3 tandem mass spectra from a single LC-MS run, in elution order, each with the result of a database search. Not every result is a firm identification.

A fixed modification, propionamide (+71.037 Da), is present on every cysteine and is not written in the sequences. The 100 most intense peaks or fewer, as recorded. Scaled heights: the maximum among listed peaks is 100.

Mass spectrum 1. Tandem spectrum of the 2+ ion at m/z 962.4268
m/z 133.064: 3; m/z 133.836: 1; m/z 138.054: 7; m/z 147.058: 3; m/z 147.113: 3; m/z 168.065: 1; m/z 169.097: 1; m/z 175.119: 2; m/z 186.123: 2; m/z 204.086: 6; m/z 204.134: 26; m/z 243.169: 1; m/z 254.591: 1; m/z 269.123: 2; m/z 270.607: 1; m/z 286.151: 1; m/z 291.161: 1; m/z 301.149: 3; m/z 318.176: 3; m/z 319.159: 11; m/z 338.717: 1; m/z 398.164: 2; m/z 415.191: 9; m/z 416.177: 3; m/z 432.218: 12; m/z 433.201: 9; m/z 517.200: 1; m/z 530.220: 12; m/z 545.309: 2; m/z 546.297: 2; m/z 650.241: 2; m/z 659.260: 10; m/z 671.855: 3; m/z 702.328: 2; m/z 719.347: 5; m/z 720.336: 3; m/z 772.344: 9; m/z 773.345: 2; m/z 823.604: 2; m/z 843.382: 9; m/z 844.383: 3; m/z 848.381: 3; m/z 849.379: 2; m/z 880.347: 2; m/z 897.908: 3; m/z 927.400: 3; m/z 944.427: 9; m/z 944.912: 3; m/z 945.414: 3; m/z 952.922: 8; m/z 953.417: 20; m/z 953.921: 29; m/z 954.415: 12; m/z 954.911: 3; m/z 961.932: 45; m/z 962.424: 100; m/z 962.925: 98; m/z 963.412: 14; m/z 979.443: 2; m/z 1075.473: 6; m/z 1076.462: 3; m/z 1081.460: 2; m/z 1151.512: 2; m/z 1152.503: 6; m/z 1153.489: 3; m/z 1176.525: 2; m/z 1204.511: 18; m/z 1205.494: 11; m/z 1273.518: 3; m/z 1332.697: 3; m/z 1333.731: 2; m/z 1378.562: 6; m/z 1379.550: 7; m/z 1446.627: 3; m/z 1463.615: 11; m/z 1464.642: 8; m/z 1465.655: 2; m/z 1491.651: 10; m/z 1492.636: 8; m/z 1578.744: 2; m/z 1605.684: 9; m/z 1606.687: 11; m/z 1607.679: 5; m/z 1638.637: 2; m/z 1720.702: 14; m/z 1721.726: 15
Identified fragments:
147.113	y1
186.123	y2-H2O
204.134	y2
269.123	b2-NH3
286.151	b2
301.149	y3-H2O
319.159	y3
398.164	b3-NH3
415.191	b3
416.177	y4-NH3
433.201	y4
530.220	b4
546.297	y5
659.260	b5
720.336	y6
772.344	b6
773.345	b6 M+1
843.382	b7
844.383	b7 M+1
897.908	y15++
927.400	b8-NH3
944.427	b8
953.417	precursor-H2O++
953.921	precursor-NH3++
954.415	precursor-NH3++ M+1
954.911	precursor-NH3++ M+2
962.424	precursor++
962.925	precursor++ M+1
1075.473	b9
1081.460	y9
1152.503	y10
1204.511	b10
1378.562	b11
1491.651	b12
1605.684	b13
1606.687	b13 M+1
1607.679	b13 M+2
1720.702	b14
Best match: EREDEIATMECINN(deam)GK (prob. 99%)
Mods: deamidation on N14; Elemental formula: C76H126N22O32S2; Matched intensity: 68%; Protein: 4-trimethylaminobutyraldehyde dehydrogenase (ALDH9A1, P49189); Protein positions: 86-101; Species: Homo sapiens

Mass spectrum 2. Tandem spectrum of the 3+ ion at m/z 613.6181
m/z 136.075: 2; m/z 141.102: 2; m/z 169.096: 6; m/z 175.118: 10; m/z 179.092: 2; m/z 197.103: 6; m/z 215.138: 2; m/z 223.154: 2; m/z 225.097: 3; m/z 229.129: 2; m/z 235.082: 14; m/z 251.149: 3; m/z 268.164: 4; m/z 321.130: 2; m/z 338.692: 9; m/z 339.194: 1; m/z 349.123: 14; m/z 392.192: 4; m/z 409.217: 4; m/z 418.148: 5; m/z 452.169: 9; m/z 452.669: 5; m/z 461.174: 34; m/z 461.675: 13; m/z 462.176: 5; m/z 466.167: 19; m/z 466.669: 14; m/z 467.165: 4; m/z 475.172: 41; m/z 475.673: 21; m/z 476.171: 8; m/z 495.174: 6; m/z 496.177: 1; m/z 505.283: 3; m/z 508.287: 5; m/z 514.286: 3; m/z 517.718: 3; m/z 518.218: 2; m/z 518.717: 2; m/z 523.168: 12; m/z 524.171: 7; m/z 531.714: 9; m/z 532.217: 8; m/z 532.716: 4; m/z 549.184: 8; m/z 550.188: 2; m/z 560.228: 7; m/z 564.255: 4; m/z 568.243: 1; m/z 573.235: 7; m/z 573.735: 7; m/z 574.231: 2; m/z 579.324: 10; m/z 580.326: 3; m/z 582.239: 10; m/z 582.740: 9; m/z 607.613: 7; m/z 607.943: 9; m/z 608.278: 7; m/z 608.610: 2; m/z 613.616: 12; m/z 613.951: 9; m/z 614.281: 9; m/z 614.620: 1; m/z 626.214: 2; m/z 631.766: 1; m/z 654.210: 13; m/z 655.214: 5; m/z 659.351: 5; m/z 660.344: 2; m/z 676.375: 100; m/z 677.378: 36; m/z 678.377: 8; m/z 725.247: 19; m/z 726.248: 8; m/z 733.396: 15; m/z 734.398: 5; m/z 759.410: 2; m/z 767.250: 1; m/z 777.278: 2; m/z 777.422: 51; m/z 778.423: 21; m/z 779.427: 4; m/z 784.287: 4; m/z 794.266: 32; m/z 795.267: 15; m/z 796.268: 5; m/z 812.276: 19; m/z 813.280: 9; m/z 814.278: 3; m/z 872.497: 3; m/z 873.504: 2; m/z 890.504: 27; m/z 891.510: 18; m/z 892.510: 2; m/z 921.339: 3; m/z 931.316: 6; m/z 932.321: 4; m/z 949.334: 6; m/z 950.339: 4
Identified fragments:
136.075	Imm-Y
141.102	internal PA-CO
169.096	internal PA
175.118	y1
197.103	internal SH-CO
215.138	internal LT
223.154	internal HL-CO
225.097	internal SH
229.129	y2-NH3
235.082	b2
251.149	internal HL
268.164	internal PAV
321.130	a3
338.692	y6++
339.194	y6++ M+1
349.123	b3
392.192	y3-NH3
409.217	y3
466.167	b8-H2O++
466.669	b8-H2O++ M+1
475.172	b8++
475.673	b8++ M+1
476.171	b8++ M+2
495.174	a4
496.177	a4 M+1
505.283	y9-H2O++
508.287	y4
514.286	y9++
523.168	b4
524.171	b4 M+1
531.714	b9++
532.217	b9++ M+1
532.716	b9++ M+2
573.235	b10-H2O++
573.735	b10-H2O++ M+1
574.231	b10-H2O++ M+2
579.324	y5
580.326	y5 M+1
582.239	b10++
582.740	b10++ M+1
607.613	precursor-H2O+++
607.943	precursor-NH3+++
608.278	precursor-NH3+++ M+1
608.610	precursor-NH3+++ M+2
613.616	precursor+++
613.951	precursor+++ M+1
614.281	precursor+++ M+2
614.620	precursor+++ M+3
626.214	a5
654.210	b5
655.214	b5 M+1
659.351	y6-NH3
676.375	y6
677.378	y6 M+1
678.377	y6 M+2
725.247	b6
726.248	b6 M+1
759.410	y7-H2O
777.422	y7
778.423	y7 M+1
779.427	y7 M+2
784.287	a7
794.266	b7-H2O
795.267	b7-H2O M+1
796.268	b7-H2O M+2
812.276	b7
813.280	b7 M+1
814.278	b7 M+2
872.497	y8-H2O
873.504	y8-H2O M+1
890.504	y8
891.510	y8 M+1
892.510	y8 M+2
921.339	a8
931.316	b8-H2O
932.321	b8-H2O M+1
949.334	b8
950.339	b8 M+1
Best match: HN(-nh3)NCMASHLTPAVYAR (prob. 65%); alternatively HNN(-nh3)CMASHLTPAVYAR (prob. 10%)
Localization is not certain.

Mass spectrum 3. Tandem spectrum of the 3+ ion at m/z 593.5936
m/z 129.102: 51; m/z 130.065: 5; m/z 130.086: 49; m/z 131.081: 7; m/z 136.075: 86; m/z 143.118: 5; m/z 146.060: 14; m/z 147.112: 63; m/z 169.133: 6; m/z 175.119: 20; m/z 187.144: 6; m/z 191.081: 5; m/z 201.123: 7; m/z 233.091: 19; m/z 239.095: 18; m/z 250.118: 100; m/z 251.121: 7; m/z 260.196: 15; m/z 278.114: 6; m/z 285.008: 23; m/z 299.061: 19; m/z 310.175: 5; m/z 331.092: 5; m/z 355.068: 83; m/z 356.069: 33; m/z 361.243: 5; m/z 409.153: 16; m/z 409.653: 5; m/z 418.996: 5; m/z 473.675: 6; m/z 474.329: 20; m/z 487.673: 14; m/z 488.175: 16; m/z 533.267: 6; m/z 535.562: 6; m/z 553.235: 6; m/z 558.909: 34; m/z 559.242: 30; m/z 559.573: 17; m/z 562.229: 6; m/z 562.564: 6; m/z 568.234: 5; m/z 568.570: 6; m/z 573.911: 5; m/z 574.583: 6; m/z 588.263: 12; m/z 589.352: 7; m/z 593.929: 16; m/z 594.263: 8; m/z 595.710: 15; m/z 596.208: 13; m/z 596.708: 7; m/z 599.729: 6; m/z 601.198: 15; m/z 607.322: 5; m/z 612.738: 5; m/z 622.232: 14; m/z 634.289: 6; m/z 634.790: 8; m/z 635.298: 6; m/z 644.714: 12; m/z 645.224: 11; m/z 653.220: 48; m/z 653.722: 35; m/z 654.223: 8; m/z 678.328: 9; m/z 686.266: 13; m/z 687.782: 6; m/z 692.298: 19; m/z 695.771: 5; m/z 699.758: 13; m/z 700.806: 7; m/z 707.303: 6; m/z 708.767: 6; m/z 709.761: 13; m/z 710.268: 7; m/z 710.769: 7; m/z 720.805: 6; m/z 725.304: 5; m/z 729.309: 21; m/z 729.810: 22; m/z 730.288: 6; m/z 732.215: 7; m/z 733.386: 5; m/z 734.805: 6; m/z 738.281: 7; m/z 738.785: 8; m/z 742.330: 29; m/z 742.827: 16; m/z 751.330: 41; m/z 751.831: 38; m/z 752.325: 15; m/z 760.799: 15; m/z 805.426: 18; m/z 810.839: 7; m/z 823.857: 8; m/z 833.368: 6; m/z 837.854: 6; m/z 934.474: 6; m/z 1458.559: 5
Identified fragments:
129.102	y1-H2O
130.086	y1-NH3
136.075	Imm-Y
147.112	y1
250.118	a2
251.121	a2 M+1
260.196	y2
278.114	b2
361.243	y3
474.329	y4
589.352	y5
692.298	y12-NH3++
700.806	y12++
732.215	b6
742.330	y13-H2O++
742.827	y13-H2O++ M+1
751.330	y13++
751.831	y13++ M+1
805.426	y7
823.857	y14-H2O++
934.474	y8
Best match: NYTDEAIETDDLTIK and a calcium ion in place of two protons (+37.947 Da), position not fixed by the fragments (prob. 90%)
Protein: Proteasome subunit alpha type-7 (PSMA7, O14818); Protein positions: 175-189; Species: Homo sapiens

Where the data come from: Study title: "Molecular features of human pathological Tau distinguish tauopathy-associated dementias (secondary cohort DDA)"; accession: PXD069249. Species: Homo sapiens. Recorded for this sample: material: brain tissue, Brodmann area 39; extract: sarkosyl-insoluble fraction; clinical group: Pick's disease. The digestion used trypsin. Peptides were fragmented with HCD and the spectra were recorded on Q Exactive HF.